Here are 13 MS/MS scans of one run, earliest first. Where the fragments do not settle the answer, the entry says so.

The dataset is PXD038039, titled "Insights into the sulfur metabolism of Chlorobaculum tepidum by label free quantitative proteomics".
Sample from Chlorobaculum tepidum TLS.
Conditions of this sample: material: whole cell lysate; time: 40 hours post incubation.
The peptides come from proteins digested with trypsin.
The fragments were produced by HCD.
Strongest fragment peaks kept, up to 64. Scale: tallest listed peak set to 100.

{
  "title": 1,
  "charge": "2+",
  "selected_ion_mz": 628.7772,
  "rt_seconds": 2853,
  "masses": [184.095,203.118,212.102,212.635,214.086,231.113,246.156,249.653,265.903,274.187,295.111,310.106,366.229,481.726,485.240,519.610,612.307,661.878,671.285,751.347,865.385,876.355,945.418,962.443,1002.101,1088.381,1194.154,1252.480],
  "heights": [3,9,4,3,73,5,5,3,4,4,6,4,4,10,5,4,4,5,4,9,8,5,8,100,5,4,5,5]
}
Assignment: FM[Oxidation]PNNNYNAR
Match probability: 90%
Mods: oxidation on M2
Chemical formula: C53H77N17O17S
Calculated mass: 1255.5404 Da
Labelled peaks: int(PN) at 212.102, b2-CH4SO+ at 231.113, y2+ at 246.156, b2+ at 295.111, y8++ at 481.726, y6+ at 751.347, y7+ at 865.385, y8-NH3+ at 945.418, y8+ at 962.443

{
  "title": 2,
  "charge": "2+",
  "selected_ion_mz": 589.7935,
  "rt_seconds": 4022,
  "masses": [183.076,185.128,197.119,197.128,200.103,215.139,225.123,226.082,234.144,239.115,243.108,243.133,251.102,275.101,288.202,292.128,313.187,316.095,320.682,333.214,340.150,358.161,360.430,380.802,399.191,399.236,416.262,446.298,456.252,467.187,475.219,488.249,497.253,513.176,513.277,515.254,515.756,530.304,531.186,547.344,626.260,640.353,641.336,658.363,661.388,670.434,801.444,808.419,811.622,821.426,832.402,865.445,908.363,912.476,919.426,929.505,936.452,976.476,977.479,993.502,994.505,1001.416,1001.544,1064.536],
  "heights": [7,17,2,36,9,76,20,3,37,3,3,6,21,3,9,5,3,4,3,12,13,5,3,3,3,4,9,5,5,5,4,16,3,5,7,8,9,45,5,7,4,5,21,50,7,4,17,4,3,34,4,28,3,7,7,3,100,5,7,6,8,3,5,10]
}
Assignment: EIDYQNQLR
Match probability: 99%
Mods: none
Chemical formula: C50H79N15O18
Calculated mass: 1177.5728 Da
Labelled peaks: a2+ at 215.139, b2-H2O+ at 225.123, int(QN) at 243.108, b2+ at 243.133, y2+ at 288.202, int(YQ) at 292.128, b3-H2O+ at 340.150, b3+ at 358.161, y3-NH3+ at 399.236, y3+ at 416.262, y4-NH3+ at 513.277, y4+ at 530.304, y5-NH3+ at 641.336, y5+ at 658.363, y6+ at 821.426, y7-NH3+ at 919.426, y7+ at 936.452
Probably mixed in: IAQGM[Oxidation]NTLVSK, 2+, precursor 589.32. Ions: b2+ at 185.128, y2+ at 234.144, b3+ at 313.187, y3+ at 333.214, y4+ at 446.298, y5+ at 547.344, y6+ at 661.388, y7+ at 808.419, y8+ at 865.445, y9+ at 993.502, y10+ at 1064.536

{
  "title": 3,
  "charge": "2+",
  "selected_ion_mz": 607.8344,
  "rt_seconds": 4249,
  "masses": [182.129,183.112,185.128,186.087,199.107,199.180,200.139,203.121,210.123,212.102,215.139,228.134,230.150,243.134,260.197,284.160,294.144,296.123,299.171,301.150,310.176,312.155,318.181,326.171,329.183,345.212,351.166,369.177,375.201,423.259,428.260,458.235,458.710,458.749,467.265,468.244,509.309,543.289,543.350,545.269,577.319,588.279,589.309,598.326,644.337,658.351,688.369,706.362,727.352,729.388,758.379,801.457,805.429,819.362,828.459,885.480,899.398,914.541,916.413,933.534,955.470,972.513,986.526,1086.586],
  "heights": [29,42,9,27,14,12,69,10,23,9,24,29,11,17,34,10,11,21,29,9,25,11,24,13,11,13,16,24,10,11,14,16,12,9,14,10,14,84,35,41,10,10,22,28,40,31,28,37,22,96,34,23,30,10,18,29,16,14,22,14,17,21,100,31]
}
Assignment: QVTGVAISPADR isolated at M+1
Match probability: 90%
Mods: none
Chemical formula: C51H88N16O18
Calculated mass: 1212.6463 Da
Labelled peaks: a2+ at 200.139, b2-H2O+ at 210.123, b2+ at 228.134, b3-NH3+ at 312.155, b3+ at 329.183, b4-NH3+ at 369.177, y4+ at 458.235, b5-H2O+ at 467.265, b5-NH3+ at 468.244, y5+ at 545.269, precursor-H2O++ at 598.326, y6+ at 658.351, y7+ at 729.388, y8+ at 828.459, y9+ at 885.480, y10+ at 986.526
Probably mixed in: KGDLLVVNNSR, 2+, precursor 607.85. Ions: b3+ at 301.150, y5+ at 589.309, y6+ at 688.369, y7+ at 801.457, y8+ at 914.541, y10+ at 1086.586

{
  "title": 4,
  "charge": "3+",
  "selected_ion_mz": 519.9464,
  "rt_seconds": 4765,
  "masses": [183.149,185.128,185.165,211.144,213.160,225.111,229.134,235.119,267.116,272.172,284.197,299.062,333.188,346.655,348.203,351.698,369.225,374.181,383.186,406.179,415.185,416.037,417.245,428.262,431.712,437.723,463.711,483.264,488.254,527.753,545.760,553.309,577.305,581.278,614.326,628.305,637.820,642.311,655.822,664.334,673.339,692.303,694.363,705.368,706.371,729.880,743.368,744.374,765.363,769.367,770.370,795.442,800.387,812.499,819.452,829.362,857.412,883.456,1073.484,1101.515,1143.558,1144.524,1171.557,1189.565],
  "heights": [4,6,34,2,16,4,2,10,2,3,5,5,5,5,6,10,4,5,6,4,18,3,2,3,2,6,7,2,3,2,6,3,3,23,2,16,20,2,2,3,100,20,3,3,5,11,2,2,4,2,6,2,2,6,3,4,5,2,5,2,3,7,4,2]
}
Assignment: VIAIASEGDREIER
Match probability: 99%
Mods: none
Chemical formula: C65H112N20O24
Calculated mass: 1556.8158 Da
Labelled peaks: int(IA) at 185.128, a2+ at 185.165, b2+ at 213.160, b3+ at 284.197, y5++ at 351.698, y3+ at 417.245, y7++ at 437.723, y9++ at 545.760, y10++ at 581.278, y11++ at 637.820, y12-H2O++ at 664.334, y12++ at 673.339, y13++ at 729.880, y6-NH3+ at 800.387, y7-NH3+ at 857.412, y9-NH3+ at 1073.484, y10-NH3+ at 1144.524

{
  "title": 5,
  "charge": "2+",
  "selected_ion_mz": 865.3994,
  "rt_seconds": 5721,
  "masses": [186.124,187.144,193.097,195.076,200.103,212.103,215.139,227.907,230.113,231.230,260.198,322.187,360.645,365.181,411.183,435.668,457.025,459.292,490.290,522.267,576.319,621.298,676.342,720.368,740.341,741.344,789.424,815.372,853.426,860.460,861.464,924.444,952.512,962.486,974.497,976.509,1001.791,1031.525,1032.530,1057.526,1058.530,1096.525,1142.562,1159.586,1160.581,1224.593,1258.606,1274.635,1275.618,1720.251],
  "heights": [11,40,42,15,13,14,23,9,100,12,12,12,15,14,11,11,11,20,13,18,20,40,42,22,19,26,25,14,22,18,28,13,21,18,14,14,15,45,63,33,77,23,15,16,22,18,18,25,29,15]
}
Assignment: TAGYNQGNALAM[Oxidation]EAFR
Match probability: 90%
Mods: oxidation on M12
Chemical formula: C73H112N22O25S
Calculated mass: 1728.7890 Da
Labelled peaks: b3-H2O+ at 212.103, b3+ at 230.113, y2+ at 322.187, y4+ at 522.267, y6-CH4SO+ at 676.342, y6+ at 740.341, y7-CH4SO+ at 789.424, y7+ at 853.426, y8-CH4SO+ at 860.460, y10-CH4SO+ at 1031.525, y11-CH4SO+ at 1159.586, y11-CH4SO+ 13C at 1160.581

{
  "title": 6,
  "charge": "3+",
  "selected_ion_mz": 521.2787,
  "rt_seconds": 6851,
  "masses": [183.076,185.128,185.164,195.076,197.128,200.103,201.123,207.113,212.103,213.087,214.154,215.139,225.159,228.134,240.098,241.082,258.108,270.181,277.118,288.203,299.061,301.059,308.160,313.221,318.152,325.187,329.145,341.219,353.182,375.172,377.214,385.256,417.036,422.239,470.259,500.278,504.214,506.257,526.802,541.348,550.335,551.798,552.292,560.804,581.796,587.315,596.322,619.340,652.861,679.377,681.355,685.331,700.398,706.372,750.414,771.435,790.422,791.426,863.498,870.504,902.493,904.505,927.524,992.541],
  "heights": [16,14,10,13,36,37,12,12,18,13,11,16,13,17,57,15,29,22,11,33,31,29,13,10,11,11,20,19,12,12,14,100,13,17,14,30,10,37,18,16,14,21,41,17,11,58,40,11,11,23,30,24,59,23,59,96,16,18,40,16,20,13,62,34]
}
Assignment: EQIAQEIAEKFQK
Match probability: 99%
Mods: none
Chemical formula: C69H112N18O23
Calculated mass: 1560.8148 Da
Labelled peaks: b2-H2O+ at 240.098, b2-NH3+ at 241.082, b2+ at 258.108, int(AQE) at 329.145, b3-H2O+ at 353.182, y3+ at 422.239, y4+ at 550.335, y9-H2O++ at 551.798, y9-NH3++ at 552.292, y9++ at 560.804, y10-H2O++ at 587.315, y10++ at 596.322, y11++ at 652.861, y5+ at 679.377, y6+ at 750.414, y7+ at 863.498, y8+ at 992.541
Probably mixed in: IGVALSDPLR, 2+, precursor 520.81. Ions: b3+ at 270.181, y2+ at 288.203, b4+ at 341.219, y3+ at 385.256, y6+ at 700.398, y7+ at 771.435, y8+ at 870.504, y9+ at 927.524

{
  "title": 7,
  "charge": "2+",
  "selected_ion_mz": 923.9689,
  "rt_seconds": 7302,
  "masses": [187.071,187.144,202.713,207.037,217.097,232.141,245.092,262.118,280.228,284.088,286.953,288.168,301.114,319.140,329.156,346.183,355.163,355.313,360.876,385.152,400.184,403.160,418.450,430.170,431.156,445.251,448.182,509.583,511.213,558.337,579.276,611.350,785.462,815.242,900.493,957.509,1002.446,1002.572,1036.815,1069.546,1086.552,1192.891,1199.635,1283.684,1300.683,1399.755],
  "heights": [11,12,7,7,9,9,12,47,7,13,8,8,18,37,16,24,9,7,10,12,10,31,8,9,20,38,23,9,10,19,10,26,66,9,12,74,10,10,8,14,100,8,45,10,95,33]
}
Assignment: FNGEVTIEGDNLIVNGR
Match probability: 99%
Mods: none
Chemical formula: C79H127N23O28
Calculated mass: 1845.9221 Da
Labelled peaks: int(GE) at 187.071, y2+ at 232.141, b2-NH3+ at 245.092, b2+ at 262.118, int(NGE) at 301.114, b3+ at 319.140, y3-NH3+ at 329.156, y3+ at 346.183, int(NGEV) at 400.184, b4-H2O+ at 430.170, b4-NH3+ at 431.156, y4+ at 445.251, b4+ at 448.182, y5+ at 558.337, y7+ at 785.462, y8+ at 900.493, y9+ at 957.509, y10+ at 1086.552, y11+ at 1199.635, y12+ at 1300.683, y13+ at 1399.755

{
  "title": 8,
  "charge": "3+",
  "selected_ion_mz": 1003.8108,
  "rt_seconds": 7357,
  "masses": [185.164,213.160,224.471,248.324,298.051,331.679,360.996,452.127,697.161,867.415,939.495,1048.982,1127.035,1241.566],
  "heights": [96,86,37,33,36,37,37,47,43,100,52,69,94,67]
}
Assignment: LVLSDNDGVFTDNGVYYSERGEEFKR
Match probability: 60%
Next best: none of these - 40%
Labelled peaks: a2+ at 185.164, b2+ at 213.160, y14++ at 867.415, y17++ at 1048.982, y19++ at 1127.035, y21++ at 1241.566

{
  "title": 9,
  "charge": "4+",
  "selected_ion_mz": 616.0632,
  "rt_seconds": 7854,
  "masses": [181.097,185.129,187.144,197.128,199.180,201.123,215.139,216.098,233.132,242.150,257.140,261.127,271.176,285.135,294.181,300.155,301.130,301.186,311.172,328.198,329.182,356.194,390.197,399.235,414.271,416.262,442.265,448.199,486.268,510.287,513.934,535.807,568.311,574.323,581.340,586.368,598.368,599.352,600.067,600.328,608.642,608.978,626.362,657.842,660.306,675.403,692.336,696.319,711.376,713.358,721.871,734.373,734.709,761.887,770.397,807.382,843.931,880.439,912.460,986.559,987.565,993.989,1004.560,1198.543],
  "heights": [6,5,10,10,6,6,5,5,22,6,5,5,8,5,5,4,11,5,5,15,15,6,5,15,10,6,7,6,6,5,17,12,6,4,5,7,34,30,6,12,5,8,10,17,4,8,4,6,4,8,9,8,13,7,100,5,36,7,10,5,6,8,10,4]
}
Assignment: M[Oxidation]LTIYHFPQDEAALREQLNR
Match probability: 90%
Mods: oxidation on M1
Chemical formula: C108H169N31O33S
Calculated mass: 2460.2220 Da
Labelled peaks: int(AL) at 185.129, int(LT-CO) at 187.144, b2-CH4SO+ at 197.128, int(LT) at 215.139, a2+ at 233.132, int(QL) at 242.150, y4-NH3++ at 257.140, b2+ at 261.127, int(HF) at 285.135, int(YH) at 301.130, int(QLN) at 356.194, int(LRE) at 399.235, int(YHF) at 448.199, y13+++ at 513.934, y9++ at 535.807, b5-CH4SO+ at 574.323, precursor-CH4SO++++ at 600.067, y10++ at 600.328, y15+++ at 608.642, y15+++ 13C at 608.978, y11++ at 657.842, b11++ at 696.319, y12-NH3++ at 713.358, y12++ at 721.871, y18+++ at 734.373, y18+++ 13C at 734.709, y13-NH3++ at 761.887, y13++ at 770.397, y14++ at 843.931, y15++ at 912.460, y16++ at 993.989

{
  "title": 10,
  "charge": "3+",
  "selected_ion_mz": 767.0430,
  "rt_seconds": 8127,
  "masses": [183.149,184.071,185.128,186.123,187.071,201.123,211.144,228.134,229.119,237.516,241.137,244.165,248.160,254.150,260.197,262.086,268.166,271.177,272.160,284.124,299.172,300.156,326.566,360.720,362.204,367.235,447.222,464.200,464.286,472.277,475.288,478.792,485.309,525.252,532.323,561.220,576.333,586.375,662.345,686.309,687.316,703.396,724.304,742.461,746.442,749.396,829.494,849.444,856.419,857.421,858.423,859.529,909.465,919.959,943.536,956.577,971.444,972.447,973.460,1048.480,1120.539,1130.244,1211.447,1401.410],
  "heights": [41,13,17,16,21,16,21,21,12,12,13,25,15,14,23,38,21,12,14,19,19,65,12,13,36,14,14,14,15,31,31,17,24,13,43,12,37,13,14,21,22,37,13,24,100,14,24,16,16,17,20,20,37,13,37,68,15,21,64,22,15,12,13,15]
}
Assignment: GGM[Oxidation]IM[Oxidation]MGKDFENPLGLTINTK
Match probability: 50%
Next best: GGM[Oxidation]IMM[Oxidation]GKDFENPLGLTINTK - 40%
The doubt is over which residue is modified.
Labelled peaks (first sequence): y2+ at 248.160, int(GLT-H2O) at 254.150, b3+ at 262.086, int(PLG) at 268.166, int(GLT) at 272.160, y3+ at 362.204, int(M[Oxidation]MGK) at 464.200, y4+ at 475.288, y9++ at 478.792, y5+ at 576.333, y7+ at 746.442, y8+ at 859.529, y9+ at 956.577
Probably mixed in: LGGAIDAVVGAGSGTVDGLSYSSSR, 3+, precursor 766.05. Ions: b3+ at 228.134, b4+ at 299.172, y6+ at 686.309, y8+ at 856.419, y9+ at 971.444

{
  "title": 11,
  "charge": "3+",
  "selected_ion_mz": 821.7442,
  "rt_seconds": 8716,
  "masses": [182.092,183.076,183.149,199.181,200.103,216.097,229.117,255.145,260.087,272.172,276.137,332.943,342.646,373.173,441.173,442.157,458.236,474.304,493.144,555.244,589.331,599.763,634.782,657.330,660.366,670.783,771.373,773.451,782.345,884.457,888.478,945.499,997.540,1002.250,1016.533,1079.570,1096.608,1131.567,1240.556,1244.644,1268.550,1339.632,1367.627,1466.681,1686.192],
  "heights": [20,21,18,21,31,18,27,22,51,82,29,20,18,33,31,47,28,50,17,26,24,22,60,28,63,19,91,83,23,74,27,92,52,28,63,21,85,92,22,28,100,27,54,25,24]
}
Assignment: DGSYIRFDENAVVLLNAQGEPR
Match probability: 90%
Mods: none
Chemical formula: C107H167N31O36
Calculated mass: 2462.2190 Da
Labelled peaks: int(AQ) at 200.103, y2-NH3+ at 255.145, b3+ at 260.087, y2+ at 272.172, y4+ at 458.236, y11-H2O++ at 589.331, b11++ at 634.782, y6+ at 657.330, y7+ at 771.373, y8+ at 884.457, y9+ at 997.540, y10+ at 1096.608, a11+ at 1240.556, b11+ at 1268.550, a12+ at 1339.632, b12+ at 1367.627, b13+ at 1466.681

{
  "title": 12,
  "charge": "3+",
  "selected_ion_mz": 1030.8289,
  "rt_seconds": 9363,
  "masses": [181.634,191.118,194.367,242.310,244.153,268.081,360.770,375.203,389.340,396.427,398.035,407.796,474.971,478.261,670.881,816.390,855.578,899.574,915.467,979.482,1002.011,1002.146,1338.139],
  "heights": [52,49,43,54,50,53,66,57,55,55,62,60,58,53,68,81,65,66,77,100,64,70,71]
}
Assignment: NIFENHAAVM[Oxidation]M[Oxidation]LIDAESGSIVDANQAAAR
Match probability: 60%
Next best: none of these - 40%
Labelled peaks: b3+ at 375.203, y8+ at 816.390, y9+ at 915.467, b9-NH3+ at 979.482

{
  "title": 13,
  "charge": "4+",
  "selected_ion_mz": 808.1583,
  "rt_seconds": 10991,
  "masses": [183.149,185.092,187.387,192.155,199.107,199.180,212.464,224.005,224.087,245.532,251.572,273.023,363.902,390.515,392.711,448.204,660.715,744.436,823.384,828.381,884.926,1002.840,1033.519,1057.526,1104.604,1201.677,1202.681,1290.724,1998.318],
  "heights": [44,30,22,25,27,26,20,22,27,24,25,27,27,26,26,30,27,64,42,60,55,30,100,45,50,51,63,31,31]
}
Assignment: EEEIHNAKEEGIEFLLLTTPLEFVGDEK
Match probability: 60%
Next best: none of these - 40%
Labelled peaks: y4+ at 448.204, y7+ at 823.384, b14++ at 828.381, b15++ at 884.926, y9+ at 1033.519